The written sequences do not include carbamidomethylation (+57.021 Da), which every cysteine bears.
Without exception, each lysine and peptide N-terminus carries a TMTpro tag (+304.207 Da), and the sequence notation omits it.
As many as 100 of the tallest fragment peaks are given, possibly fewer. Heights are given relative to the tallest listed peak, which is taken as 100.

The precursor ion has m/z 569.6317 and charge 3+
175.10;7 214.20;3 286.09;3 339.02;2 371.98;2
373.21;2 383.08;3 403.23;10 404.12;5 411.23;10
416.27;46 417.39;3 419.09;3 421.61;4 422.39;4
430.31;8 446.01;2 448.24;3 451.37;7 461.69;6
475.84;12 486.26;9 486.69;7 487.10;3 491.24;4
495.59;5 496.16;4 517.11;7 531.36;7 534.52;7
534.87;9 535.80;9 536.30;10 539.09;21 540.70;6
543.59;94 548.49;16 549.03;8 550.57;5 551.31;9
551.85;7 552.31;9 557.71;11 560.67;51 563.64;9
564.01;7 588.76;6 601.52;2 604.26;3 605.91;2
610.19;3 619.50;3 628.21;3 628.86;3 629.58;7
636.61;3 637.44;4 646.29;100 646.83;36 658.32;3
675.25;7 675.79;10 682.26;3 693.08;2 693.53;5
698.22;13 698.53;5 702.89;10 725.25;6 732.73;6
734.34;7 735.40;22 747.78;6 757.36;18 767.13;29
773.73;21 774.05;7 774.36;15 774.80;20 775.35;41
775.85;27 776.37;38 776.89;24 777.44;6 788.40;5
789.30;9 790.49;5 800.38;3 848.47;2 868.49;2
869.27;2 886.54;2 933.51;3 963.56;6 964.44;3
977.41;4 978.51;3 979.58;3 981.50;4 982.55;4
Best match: SCLREPEDIQR
P(correct): 99%
PTMs: only the fixed ones | Chemical formula: C64[13C]7H120N20[15N]2O24S | Calculated monoisotopic mass: 1705.8742 Da | Bonds covered: 7 of 10 | Source protein: Adenosine deaminase (KY5_4776c, A0A291QE90) | Residues: 71-81 | Organism: Streptomyces formicae
Annotated peaks: 175.10 = y1; 411.23 = b4^2; 416.27 = y3; 417.39 = y3 isotope; 475.84 = b5^2; 531.36 = y4; 552.31 = b2; 563.64 = parent-18^3; 646.29 = b8^2; 702.89 = b9^2; 757.36 = y6; 767.13 = b10^2; 886.54 = y7

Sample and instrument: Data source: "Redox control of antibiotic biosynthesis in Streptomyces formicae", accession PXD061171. The sample comes from Streptomyces formicae. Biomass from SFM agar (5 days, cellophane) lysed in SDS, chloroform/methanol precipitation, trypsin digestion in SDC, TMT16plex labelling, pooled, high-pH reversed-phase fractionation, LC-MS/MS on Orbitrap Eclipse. Enzymatic digestion was performed using trypsin. The fragmentation method was CID, and the measurements were made on Orbitrap Eclipse. Fragment m/z values are accurate only to about 0.5.